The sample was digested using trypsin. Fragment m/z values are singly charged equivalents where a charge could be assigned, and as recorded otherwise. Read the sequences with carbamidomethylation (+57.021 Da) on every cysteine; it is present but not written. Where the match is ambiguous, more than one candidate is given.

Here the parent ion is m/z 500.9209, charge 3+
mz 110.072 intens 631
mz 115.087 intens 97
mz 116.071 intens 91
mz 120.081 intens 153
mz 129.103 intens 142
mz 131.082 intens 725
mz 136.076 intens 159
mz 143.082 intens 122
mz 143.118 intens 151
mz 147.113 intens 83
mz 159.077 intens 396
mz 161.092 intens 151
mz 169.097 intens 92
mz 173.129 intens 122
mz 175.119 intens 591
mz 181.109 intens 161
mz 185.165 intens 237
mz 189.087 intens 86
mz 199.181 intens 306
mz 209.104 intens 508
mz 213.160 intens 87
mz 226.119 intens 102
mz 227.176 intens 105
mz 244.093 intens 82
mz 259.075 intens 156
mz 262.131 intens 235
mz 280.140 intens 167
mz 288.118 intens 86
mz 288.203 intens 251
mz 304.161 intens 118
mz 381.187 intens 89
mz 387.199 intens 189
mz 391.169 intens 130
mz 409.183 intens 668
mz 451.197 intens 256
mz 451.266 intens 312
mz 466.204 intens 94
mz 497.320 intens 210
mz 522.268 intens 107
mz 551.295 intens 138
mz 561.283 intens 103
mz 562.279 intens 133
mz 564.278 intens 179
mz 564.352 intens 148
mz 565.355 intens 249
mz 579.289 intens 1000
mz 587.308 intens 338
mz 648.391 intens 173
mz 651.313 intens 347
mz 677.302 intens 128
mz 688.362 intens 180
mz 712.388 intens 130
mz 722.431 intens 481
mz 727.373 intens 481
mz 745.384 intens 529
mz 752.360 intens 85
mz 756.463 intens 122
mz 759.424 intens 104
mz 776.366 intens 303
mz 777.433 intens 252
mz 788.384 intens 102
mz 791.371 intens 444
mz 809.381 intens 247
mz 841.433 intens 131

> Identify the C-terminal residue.
It is arginine (R).

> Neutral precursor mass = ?
With 1.00728 as the proton mass, (m/z − 1.00728) × 3 = 1499.741 Da.

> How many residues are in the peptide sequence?
The peptide has 14 residues.

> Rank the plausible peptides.
HAAEIGLGTSLM[+15.9949]ER
Conf.: 99%

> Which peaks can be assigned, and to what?
579.289 → b6+
409.183 → b4+
110.072 → imm(H)
175.119 → y1+
745.384 → y7-CH4SO+
209.104 → b2+
791.371 → y7-H2O+
651.313 → y5+
451.197 → y3+
809.381 → y7+
262.131 → b3-H2O+
387.199 → y3-CH4SO+
688.362 → y6-CH4SO+
564.278 → y4+
280.140 → b3+
181.109 → a2+
551.295 → a6+
391.169 → b4-H2O+
304.161 → y2+
522.268 → b5+
561.283 → b6-H2O+
381.187 → a4+
752.360 → y6+

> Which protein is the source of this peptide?
RNA helicase (LOC118275766, A0A9R0DQG3, Spodoptera frugiperda), residues 617 to 630; the same sequence is also encoded elsewhere (other genes: 1).

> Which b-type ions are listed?
b2, b3, b4, b5 and b6.